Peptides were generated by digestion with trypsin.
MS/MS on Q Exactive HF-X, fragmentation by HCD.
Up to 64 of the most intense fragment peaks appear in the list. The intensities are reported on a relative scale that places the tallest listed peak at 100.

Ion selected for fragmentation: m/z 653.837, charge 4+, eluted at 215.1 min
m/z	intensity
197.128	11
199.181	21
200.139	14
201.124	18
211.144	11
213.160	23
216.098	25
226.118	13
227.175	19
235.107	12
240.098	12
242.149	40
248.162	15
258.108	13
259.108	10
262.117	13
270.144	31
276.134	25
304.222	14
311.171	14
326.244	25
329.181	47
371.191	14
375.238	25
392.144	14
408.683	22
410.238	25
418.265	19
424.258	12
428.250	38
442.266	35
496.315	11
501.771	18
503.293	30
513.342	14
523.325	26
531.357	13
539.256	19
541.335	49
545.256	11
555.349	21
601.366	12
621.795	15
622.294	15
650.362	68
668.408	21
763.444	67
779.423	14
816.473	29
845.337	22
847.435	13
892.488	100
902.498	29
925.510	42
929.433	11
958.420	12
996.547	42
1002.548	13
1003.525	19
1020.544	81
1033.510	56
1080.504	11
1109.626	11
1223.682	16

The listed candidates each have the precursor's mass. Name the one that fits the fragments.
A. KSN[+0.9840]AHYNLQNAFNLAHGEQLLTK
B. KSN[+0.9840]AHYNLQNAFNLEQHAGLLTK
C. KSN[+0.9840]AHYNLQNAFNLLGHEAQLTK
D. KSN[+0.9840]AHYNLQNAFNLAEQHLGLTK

The answer is KSN[+0.9840]AHYNLQNAFNLAEQHLGLTK, option D. Totals of matched b and y ions: 9 for A, 9 for B, 8 for C and 12 for D.

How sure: very likely, 85%
Identified fragments: 201.124 -> y4-NH3^2+, 248.162 -> y2, 408.683 -> b7^2+, 418.265 -> y4, 513.342 -> y5-H2O, 531.357 -> y5, 539.256 -> b5, 621.795 -> b11^2+, 622.294 -> b11^2+ isotope, 668.408 -> y6, 925.510 -> y8, 929.433 -> b8, 996.547 -> y9, 1109.626 -> y10, 1223.682 -> y11